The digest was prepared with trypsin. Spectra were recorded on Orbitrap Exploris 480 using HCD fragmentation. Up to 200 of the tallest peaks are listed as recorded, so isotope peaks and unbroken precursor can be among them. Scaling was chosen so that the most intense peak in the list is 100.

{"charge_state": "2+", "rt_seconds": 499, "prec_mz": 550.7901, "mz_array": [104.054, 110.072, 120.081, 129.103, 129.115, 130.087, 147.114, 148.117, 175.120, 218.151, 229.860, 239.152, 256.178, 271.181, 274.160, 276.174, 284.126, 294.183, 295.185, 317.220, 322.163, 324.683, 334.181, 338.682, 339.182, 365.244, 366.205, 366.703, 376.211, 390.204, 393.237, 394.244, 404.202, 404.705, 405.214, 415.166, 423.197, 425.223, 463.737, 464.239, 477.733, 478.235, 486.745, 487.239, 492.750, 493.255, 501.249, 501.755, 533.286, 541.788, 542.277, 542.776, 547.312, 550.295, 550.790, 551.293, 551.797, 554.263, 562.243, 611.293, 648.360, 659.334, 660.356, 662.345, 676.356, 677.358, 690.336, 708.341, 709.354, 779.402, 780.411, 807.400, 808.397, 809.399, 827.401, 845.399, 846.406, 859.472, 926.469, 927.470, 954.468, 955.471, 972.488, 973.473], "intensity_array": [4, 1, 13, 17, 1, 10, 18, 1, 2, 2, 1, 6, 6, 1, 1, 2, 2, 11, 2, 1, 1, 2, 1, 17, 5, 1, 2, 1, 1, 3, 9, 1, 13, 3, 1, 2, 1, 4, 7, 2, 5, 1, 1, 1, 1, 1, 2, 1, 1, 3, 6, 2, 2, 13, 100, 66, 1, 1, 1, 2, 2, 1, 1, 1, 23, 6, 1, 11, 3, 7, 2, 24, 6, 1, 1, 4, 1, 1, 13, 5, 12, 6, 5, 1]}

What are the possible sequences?
VRHPGEMFK, probability 99%

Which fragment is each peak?
147.11: y1+, 294.18: y2+, 425.22: y3+, 554.26: y4+, 611.29: y5+, 708.34: y6+, 845.40: y7+, 423.20: y7++, 501.25: y8++, 256.18: b2+, 393.24: b3+, 547.31: b5+, 274.16: b5++, 676.36: b6+, 338.68: b6++, 807.40: b7+, 404.20: b7++, 954.47: b8+, 477.73: b8++, 129.10: y1-H2O+, 130.09: y1-NH3+, 276.17: y2-H2O+, 690.34: y6-H2O+, 827.40: y7-H2O+, 239.15: b2-NH3+, 376.21: b3-NH3+, 659.33: b6-NH3+, 365.24: a3+, 648.36: a6+, 779.40: a7+, 926.47: a8+, 541.79: precursor-H2O++, 542.28: precursor-NH3++, 550.79: precursor++, 284.13: internal PGE, 415.17: internal PGEM, 104.05: immonium M, 110.07: immonium H, 120.08: immonium F, 129.12: immonium R, 148.12: y1+ isotope, 295.19: y2+ isotope, 339.18: b6++ isotope, 394.24: b3+ isotope, 404.71: b7++ isotope, 478.24: b8++ isotope, 501.76: y8++ isotope, 542.78: precursor-NH3++ isotope, 551.29: precursor++ isotope, 551.80: precursor++ 2nd isotope, 677.36: b6+ isotope, 780.41: a7+ isotope, 808.40: b7+ isotope, 809.40: b7+ 2nd isotope, 846.41: y7+ isotope, 927.47: a8+ isotope, 955.47: b8+ isotope

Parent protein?
Small ribosomal subunit protein bS1 (C3Y92_01540, A0A4P6HG13, Solidesulfovibrio carbinolicus), residues 418 to 426.

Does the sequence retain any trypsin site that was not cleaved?
Missed after R2; count 1.